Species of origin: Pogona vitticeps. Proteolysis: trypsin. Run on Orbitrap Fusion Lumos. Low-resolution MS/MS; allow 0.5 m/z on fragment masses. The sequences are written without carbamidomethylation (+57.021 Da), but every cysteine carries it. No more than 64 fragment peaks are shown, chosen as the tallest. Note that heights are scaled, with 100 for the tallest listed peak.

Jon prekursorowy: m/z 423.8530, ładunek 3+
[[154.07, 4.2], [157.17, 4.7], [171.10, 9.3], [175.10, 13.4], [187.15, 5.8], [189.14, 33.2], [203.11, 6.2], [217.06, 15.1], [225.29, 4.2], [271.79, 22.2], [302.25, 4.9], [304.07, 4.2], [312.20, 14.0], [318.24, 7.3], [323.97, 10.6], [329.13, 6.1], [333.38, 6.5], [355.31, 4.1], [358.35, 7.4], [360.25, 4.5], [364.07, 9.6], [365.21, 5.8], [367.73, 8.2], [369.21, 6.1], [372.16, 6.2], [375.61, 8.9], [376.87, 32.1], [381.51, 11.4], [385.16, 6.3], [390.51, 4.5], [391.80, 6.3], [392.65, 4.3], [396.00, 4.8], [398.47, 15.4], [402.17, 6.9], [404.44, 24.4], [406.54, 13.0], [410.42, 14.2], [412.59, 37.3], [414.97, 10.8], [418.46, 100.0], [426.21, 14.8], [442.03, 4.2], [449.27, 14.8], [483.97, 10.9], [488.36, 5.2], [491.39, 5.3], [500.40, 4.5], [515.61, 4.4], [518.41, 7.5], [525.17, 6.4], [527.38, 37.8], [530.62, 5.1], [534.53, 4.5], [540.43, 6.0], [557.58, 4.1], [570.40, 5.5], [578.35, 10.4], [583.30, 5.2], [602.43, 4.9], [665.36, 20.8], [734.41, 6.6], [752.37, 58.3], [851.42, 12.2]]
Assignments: {"y1 +R": 175.10, "y2 +H": 312.20, "y3 +H": 449.27, "y4 +E": 578.35, "y5 +S": 665.36, "y5^2": 333.38, "y6 +S": 752.37, "y6^2": 376.87, "y7 +V": 851.42, "y7^2": 426.21, "y8^2 +D": 483.97, "y9^2 +S": 527.38, "b2 +SE": 217.06, "b3 +S": 304.07, "y6-18^2": 367.73, "a2": 189.14}
Leading candidate: SESDVSSEHHR (99%)
Precursor error: -0.8 ppm | Explained intensity: 39% | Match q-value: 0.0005 | Protein's organism: Pogona vitticeps | Precursor neutral mass: 1268.537 Da | Order not fixed by the main ion series: S1-E2